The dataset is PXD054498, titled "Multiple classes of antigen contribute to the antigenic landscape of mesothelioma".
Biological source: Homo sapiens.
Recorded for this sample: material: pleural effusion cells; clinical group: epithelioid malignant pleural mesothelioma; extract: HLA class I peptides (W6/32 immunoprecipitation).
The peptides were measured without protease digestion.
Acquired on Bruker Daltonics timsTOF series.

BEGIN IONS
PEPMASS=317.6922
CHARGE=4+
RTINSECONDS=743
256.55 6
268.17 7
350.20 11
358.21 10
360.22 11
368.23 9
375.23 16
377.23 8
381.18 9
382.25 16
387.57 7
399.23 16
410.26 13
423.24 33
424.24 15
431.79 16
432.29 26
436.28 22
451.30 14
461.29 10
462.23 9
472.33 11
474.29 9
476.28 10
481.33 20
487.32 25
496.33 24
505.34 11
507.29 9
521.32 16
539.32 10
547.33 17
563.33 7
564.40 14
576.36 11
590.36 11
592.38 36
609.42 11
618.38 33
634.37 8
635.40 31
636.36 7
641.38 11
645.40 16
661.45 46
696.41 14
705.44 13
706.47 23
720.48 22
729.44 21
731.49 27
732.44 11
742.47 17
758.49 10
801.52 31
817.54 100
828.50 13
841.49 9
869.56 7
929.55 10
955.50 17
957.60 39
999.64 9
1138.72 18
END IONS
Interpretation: no peptide assigned
Observed mass: 1266.740 Da